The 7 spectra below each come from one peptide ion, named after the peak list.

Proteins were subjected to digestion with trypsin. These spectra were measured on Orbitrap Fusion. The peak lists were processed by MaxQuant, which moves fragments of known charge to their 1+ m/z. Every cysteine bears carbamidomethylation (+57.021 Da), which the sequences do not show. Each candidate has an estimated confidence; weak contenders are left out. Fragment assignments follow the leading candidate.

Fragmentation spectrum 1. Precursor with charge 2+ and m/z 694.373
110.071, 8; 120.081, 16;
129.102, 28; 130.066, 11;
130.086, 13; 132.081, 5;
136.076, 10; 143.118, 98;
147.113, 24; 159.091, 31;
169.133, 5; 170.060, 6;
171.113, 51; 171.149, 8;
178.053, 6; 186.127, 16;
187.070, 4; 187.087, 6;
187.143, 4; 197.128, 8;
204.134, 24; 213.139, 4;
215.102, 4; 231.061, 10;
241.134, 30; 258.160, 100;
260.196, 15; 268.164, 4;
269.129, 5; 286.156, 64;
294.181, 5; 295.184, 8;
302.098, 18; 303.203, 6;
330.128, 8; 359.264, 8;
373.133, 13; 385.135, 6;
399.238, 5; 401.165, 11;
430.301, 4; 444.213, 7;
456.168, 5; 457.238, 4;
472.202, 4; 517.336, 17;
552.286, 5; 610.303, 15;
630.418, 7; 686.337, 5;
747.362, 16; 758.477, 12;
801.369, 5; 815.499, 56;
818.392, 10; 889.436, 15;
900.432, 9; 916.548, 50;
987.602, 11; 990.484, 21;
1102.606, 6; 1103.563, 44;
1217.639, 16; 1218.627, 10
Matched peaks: 147.113 is y1 | 260.196 is y2 | 359.264 is y3 | 430.301 is y4 | 517.336 is y5 | 630.418 is y6 | 758.477 is y8 | 815.499 is y9 | 916.548 is y10 | 1102.606 is y12 | 1217.639 is y13 | 171.113 is b2 | 401.165 is b4 | 472.202 is b5 | 129.102 is y1-H2O | 130.086 is y1-NH3 | 143.118 is a2 | 302.098 is int DDA | 330.128 is int VDD
Top hit: AVDDATGGAISAVLK
Est. probability: 0.99
Runners-up: none in contention
Modifications: none | Elemental formula: C59H102N16O22 | Stretches of unproven order: A1-V2, G8-A9

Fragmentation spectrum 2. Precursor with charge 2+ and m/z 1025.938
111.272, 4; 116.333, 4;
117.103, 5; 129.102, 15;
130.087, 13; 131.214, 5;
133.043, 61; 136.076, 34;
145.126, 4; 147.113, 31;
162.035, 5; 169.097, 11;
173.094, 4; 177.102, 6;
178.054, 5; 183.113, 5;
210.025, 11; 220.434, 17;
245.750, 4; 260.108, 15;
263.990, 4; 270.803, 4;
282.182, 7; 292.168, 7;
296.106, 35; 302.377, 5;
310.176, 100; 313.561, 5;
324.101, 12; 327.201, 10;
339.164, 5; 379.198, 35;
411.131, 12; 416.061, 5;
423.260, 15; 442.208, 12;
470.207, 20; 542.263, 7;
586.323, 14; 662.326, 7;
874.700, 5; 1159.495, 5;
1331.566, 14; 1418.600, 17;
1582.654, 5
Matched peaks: 147.113 is y1 | 423.260 is y3 | 586.323 is y4 | 1331.566 is y11 | 1418.600 is y12 | 310.176 is b3 | 470.207 is b4 | 129.102 is y1-H2O | 130.087 is y1-NH3 | 292.168 is b3-H2O | 183.113 is a2 | 282.182 is a3 | 442.208 is a4 | 260.108 is int VC | 296.106 is int CY-CO | 324.101 is int CY | 411.131 is int CYS | 133.043 is imm(C(cam)) | 136.076 is imm(Y)
Top hit: (-17.03)-QVVCYSGDDSQNEYIYK
Est. probability: 0.90
Runners-up: none in contention
Modifications: cyclisation to pyroglutamate on the N-terminus | Elemental formula: C89H127N21O33S | Stretches of unproven order: Q1-V3, G7-E13, I15-Y16

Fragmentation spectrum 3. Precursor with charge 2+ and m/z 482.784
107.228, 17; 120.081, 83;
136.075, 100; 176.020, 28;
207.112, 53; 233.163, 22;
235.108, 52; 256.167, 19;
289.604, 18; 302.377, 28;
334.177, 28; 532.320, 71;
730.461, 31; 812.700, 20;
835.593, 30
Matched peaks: 532.320 is y4 | 730.461 is y6 | 235.108 is b2 | 334.177 is b3 | 207.112 is a2 | 120.081 is imm(F) | 136.075 is imm(Y)
Top hit: YAVVPFLR
Est. probability: 0.90
Runners-up: none in contention
Modifications: none | Elemental formula: C48H73N11O10 | Stretches of unproven order: Y1-A2, P5-R8

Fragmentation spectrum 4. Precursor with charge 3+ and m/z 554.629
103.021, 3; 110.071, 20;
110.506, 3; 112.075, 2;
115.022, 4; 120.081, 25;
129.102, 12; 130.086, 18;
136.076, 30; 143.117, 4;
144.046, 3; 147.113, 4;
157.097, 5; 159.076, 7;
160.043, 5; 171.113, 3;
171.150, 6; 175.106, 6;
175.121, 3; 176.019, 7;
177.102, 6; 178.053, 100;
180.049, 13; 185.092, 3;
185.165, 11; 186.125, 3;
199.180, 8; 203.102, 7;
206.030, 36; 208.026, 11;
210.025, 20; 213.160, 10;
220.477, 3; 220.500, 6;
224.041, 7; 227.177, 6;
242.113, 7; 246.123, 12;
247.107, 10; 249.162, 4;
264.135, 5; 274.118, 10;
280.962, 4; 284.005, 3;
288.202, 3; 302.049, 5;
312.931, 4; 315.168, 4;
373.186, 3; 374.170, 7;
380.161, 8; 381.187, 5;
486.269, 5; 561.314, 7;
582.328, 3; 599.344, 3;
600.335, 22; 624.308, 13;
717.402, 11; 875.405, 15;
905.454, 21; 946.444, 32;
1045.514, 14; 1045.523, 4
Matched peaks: 175.121 is y1 | 624.308 is y6 | 381.187 is y7++ | 875.405 is y9 | 946.444 is y10 | 1045.514 is y11 | 274.118 is b2-H2O | 373.186 is b3-H2O | 374.170 is b3-NH3 | 486.269 is b4-H2O | 600.335 is b5-NH3 | 264.135 is a2 | 110.071 is imm(H) | 120.081 is imm(F) | 136.076 is imm(Y)
Top hit: QYVLIVAGGHGSFGTR
Est. probability: 0.90
Runners-up: none in contention
Modifications: none | Elemental formula: C75H116N22O21 | Stretches of unproven order: Q1-I5, G11-T15

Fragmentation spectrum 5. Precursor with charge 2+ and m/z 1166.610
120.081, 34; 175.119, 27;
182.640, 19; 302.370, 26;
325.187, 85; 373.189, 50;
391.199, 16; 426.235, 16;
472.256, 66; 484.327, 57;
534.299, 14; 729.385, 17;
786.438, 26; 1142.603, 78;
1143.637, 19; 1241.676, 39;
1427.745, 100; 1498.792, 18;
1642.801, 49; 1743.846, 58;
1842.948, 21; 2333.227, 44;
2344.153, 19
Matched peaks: 175.119 is y1 | 484.327 is y4 | 786.438 is y7 | 1142.603 is y11 | 1241.676 is y12 | 1427.745 is y14 | 1498.792 is y15 | 1842.948 is y19 | 391.199 is b4 | 373.189 is b4-H2O | 472.256 is b5-H2O | 729.385 is b8-H2O | 325.187 is int NPI | 120.081 is imm(F)
Top hit: GVFSVVTGSAGEVGGELTSNPIVR
Est. probability: 0.90
Runners-up: none in contention
Modifications: none | Elemental formula: C101H166N28O35 | Stretches of unproven order: G1-S4, V6-S9, G11-E12, G14-L17, T18-N20, P21-V23

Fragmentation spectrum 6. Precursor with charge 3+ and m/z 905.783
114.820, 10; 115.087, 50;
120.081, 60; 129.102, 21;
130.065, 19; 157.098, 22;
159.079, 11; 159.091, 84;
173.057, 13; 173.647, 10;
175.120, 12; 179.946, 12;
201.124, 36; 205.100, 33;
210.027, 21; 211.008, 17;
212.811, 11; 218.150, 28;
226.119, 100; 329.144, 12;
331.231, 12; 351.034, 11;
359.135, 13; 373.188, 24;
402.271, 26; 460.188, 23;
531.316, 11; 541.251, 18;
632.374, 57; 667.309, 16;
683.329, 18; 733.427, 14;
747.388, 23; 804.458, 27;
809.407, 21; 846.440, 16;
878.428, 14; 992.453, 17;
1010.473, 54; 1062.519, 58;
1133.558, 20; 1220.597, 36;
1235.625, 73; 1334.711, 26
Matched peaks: 218.150 is y2 | 331.231 is y3 | 402.271 is y4 | 531.316 is y5 | 747.388 is y7 | 846.440 is y8 | 1062.519 is y10 | 1133.558 is y11 | 1220.597 is y12 | 809.407 is b8 | 1010.473 is b10 | 129.102 is y1-H2O | 878.428 is b9-H2O | 992.453 is b10-H2O | 683.329 is b13-NH3++ | 201.124 is a2 | 373.188 is int PQF | 120.081 is imm(F)
Top hit: DIAMHVAASNPQFLSASEVSEEAIAK
Est. probability: 0.90
Runners-up: none in contention
Modifications: none | Elemental formula: C117H187N31O41S | Stretches of unproven order: D1-A8, S9-N10, P11-L14, S17-E18, S20-E21, A25-K26

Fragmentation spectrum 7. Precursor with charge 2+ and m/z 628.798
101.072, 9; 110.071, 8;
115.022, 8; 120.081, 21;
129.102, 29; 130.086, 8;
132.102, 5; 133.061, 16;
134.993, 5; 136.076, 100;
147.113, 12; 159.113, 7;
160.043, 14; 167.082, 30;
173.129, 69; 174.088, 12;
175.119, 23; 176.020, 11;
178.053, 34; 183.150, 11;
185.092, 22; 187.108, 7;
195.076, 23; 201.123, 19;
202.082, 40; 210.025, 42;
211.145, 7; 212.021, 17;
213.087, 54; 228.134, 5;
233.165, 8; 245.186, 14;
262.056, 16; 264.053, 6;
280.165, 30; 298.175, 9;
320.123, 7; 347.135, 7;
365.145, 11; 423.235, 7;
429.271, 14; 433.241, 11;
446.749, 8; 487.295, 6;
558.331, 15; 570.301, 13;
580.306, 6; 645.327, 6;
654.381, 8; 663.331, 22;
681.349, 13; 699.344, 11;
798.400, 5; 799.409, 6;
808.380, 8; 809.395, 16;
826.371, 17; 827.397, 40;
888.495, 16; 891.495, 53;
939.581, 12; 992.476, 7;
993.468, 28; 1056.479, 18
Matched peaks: 175.119 is y1 | 423.235 is y3 | 570.301 is y4 | 699.344 is y5 | 827.397 is y6 | 1056.479 is y8 | 201.123 is b2 | 809.395 is y6-H2O | 173.129 is a2 | 101.072 is imm(Q) | 120.081 is imm(F)
Top hit: SLDNQEFFTR
Est. probability: 0.99
Runners-up: none in contention
Modifications: none | Elemental formula: C55H81N15O19 | Stretches of unproven order: S1-L2, D3-N4, F8-T9